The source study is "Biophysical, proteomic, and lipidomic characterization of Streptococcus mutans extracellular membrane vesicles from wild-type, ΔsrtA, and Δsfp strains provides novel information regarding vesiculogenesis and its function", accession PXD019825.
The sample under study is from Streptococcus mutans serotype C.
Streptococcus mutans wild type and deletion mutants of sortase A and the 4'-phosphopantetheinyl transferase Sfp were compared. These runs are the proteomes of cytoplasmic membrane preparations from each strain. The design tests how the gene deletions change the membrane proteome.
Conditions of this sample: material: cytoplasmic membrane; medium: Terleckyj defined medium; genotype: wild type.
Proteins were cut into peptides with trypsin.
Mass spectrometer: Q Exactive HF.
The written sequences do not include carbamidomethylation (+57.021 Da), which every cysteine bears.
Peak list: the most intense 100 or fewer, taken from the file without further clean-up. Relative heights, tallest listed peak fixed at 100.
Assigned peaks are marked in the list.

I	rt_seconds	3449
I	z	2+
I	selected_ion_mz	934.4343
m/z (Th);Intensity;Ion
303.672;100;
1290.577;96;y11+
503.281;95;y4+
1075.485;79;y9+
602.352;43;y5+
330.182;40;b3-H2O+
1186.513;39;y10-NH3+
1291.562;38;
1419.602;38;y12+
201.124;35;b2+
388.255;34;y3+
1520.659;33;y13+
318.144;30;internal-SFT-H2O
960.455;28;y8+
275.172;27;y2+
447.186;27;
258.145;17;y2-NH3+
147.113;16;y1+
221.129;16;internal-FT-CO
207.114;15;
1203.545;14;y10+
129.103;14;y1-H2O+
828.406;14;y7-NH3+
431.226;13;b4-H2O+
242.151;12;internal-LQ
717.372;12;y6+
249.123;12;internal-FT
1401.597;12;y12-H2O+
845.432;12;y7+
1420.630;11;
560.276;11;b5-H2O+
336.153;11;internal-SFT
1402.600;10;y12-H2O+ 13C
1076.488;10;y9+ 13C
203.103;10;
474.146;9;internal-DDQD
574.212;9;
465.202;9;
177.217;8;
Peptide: ISFTESQDDQDVDLQK
Match confidence: very strong
Mods: none | Formula: C78H122N20O33 | Precursor error: +3.1 ppm | Explained intensity: 79% | Bond coverage: 14 of 15 | Organism: Streptococcus mutans | Observed mass: 1866.854 Da | Order taken from the database: I1-S2